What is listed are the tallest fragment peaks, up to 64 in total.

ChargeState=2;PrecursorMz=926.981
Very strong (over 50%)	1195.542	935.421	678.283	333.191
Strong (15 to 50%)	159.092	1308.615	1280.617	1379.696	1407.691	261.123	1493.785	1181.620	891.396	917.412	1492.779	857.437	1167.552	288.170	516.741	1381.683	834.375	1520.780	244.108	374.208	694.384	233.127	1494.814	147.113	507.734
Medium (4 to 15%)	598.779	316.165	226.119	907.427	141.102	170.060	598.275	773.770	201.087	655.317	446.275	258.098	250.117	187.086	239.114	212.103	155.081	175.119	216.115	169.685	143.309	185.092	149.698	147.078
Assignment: NYREDGVTPYIVIWK, 0.99
Molecular formula: C87H129N21O24
Bonds covered: 9 of 14
Order not shown by the fragments: N1-D5, G6-V7
Ions assigned: y1 = 147.113 | immonium W = 159.092 | internal PY-CO = 233.127 | a2 = 250.117 | internal PY = 261.123 | y2-NH3 = 316.165 | y2 = 333.191 | internal PYI = 374.208 | y3 = 446.275 | b9-H2O++ = 507.734 | b9++ = 516.741 | b10++ = 598.275 | b10++ 13C = 598.779 | b5 = 678.283 | b7 = 834.375 | a8 = 907.427 | b8-H2O = 917.412 | b8 = 935.421 | b10 = 1195.542 | b11 = 1308.615 | a12 = 1379.696 | b12 = 1407.691 | a13 = 1492.779 | a13 13C = 1493.785 | b13 = 1520.780

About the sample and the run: Organism of origin: Madurella mycetomatis. Sample details: strain: MM55; material: mycelia; treatment: iron limitation; time: 7 days; medium: iron-deplete yeast nitrogen base with glucose and glutamine, pH 6.5; extract: SDS lysate, FASP tryptic digest. Digestion: trypsin. Spectra were acquired by HCD fragmentation; the instrument was Q Exactive.